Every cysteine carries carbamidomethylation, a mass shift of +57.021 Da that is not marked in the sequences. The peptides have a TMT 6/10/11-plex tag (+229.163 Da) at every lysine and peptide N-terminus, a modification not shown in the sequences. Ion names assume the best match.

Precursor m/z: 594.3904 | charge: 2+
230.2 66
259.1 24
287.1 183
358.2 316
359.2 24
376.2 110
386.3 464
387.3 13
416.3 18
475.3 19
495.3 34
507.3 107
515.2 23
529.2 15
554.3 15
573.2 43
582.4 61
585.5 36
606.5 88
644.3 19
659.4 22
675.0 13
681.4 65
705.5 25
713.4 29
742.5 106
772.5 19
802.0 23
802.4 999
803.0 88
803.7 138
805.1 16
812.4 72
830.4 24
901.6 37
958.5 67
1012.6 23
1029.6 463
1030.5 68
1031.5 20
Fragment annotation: 376.2 y1+ | 507.3 y2+ | 606.5 y3+ | 705.5 y4+ | 802.4 y5+ | 901.6 y6+ | 287.1 b1+ | 386.3 b2+ | 582.4 b4+ | 681.4 b5+ | 812.4 b6+ | 259.1 a1+ | 358.2 a2+ | 585.5 p-H2O++ | 387.3 b2+ isotope
Interpretation: GVPVVMK
ID confidence: confident, 99%
Modifications: only the fixed ones | Chemical formula: C49[13C]8H100N10[15N]2O12S | Precursor mass error: +12.5 ppm | Matched intensity: 65% | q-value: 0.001 | Protein's organism: Escherichia coli | Precursor neutral mass: 1186.766 Da | Residues the ladder does not order: none

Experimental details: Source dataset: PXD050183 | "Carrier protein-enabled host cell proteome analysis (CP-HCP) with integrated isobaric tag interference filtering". The biological source of the sample is Escherichia coli. Proteolysis: trypsin. Spectra from Orbitrap Fusion, fragmentation method CID. Fragment masses are of low resolution, good to about 0.5 m/z.